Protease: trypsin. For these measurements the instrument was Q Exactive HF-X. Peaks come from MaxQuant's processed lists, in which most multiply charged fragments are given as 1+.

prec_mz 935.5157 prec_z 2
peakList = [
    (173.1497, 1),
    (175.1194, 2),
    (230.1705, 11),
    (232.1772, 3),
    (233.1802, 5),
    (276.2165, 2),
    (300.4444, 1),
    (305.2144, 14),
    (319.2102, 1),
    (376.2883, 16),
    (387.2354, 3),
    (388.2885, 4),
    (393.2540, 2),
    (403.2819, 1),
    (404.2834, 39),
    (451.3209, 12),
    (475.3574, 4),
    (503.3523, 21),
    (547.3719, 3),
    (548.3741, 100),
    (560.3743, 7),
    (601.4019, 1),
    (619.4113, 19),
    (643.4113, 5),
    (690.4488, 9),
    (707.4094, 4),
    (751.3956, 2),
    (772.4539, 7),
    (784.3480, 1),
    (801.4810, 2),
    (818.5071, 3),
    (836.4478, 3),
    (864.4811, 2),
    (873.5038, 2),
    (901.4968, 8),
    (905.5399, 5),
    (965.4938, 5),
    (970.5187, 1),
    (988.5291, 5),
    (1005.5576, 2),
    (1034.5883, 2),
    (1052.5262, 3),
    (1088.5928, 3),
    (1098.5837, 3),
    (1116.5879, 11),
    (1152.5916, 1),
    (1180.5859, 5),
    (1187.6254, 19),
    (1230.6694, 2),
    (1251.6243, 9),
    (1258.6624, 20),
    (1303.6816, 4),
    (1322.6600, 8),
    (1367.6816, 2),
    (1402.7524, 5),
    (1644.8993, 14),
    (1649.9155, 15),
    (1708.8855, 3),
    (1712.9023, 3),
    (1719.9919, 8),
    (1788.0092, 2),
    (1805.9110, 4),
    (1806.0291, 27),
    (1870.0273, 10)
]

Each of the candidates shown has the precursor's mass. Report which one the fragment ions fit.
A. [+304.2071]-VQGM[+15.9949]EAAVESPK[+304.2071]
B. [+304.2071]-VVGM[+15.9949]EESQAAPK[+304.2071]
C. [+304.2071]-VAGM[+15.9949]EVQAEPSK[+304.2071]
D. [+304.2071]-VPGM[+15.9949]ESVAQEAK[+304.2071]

B, [+304.2071]-VVGM[+15.9949]EESQAAPK[+304.2071].

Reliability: secure, 99%
Peaks accounted for: 305.2144 tag ion, 376.2883 a1, 404.2834 b1, 451.3209 y1, 475.3574 a2, 503.3523 b2, 548.3741 y2, 560.3743 b3, 601.4019 y3-H2O, 619.4113 y3, 643.4113 b4-CH4SO, 690.4488 y4, 707.4094 b4, 772.4539 b5-CH4SO, 801.4810 y5-NH3, 818.5071 y5, 836.4478 b5, 901.4968 b6-CH4SO, 905.5399 y6, 965.4938 b6, 988.5291 b7-CH4SO, 1034.5883 y7, 1052.5262 b7, 1116.5879 b8-CH4SO, 1152.5916 a8, 1180.5859 b8, 1187.6254 b9-CH4SO, 1251.6243 b9, 1258.6624 b10-CH4SO, 1303.6816 y10-CH4SO, 1322.6600 b10, 1367.6816 y10, 1402.7524 y11-CH4SO, 1870.0273 parent